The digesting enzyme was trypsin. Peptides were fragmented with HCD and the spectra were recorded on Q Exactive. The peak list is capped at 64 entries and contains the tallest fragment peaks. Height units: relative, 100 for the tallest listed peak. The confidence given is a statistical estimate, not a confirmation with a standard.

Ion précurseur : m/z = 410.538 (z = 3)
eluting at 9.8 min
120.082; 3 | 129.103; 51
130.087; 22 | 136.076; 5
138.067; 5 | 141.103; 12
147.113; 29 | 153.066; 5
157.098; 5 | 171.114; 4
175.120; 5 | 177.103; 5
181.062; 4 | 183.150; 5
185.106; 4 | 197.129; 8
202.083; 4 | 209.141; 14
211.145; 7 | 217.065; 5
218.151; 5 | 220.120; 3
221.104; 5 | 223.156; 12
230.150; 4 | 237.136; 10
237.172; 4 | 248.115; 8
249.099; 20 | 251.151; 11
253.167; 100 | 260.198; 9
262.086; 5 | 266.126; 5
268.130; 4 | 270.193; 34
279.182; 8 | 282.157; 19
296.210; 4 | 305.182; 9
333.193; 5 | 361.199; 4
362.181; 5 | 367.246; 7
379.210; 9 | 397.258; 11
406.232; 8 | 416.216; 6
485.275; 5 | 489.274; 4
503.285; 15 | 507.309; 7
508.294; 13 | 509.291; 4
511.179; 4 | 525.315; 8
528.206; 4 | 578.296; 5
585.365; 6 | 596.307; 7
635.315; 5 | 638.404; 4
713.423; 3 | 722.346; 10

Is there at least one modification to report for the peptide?
Yes, as follows: oxidation on M1.

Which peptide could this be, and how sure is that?
M[+15.9949]NSNEIQHIK
ID confidence: 0.99

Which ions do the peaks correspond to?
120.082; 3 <none> | 129.103; 51 <y1-H2O>
130.087; 22 <y1-NH3> | 136.076; 5 <none>
138.067; 5 <none> | 141.103; 12 <none>
147.113; 29 <y1> | 153.066; 5 <none>
157.098; 5 <none> | 171.114; 4 <none>
175.120; 5 <none> | 177.103; 5 <none>
181.062; 4 <none> | 183.150; 5 <none>
185.106; 4 <none> | 197.129; 8 <none>
202.083; 4 <none> | 209.141; 14 <none>
211.145; 7 <none> | 217.065; 5 <none>
218.151; 5 <none> | 220.120; 3 <none>
221.104; 5 <none> | 223.156; 12 <none>
230.150; 4 <none> | 237.136; 10 <none>
237.172; 4 <none> | 248.115; 8 <none>
249.099; 20 <none> | 251.151; 11 <none>
253.167; 100 <none> | 260.198; 9 <y2>
262.086; 5 <b2> | 266.126; 5 <none>
268.130; 4 <none> | 270.193; 34 <none>
279.182; 8 <none> | 282.157; 19 <none>
296.210; 4 <none> | 305.182; 9 <none>
333.193; 5 <none> | 361.199; 4 <none>
362.181; 5 <none> | 367.246; 7 <none>
379.210; 9 <none> | 397.258; 11 <y3>
406.232; 8 <none> | 416.216; 6 <none>
485.275; 5 <none> | 489.274; 4 <none>
503.285; 15 <none> | 507.309; 7 <y4-H2O>
508.294; 13 <y4-NH3> | 509.291; 4 <none>
511.179; 4 <none> | 525.315; 8 <y4>
528.206; 4 <b5-CH4SO> | 578.296; 5 <none>
585.365; 6 <none> | 596.307; 7 <none>
635.315; 5 <none> | 638.404; 4 <y5>
713.423; 3 <none> | 722.346; 10 <none>

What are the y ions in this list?
y1, y2, y3, y4 and y5.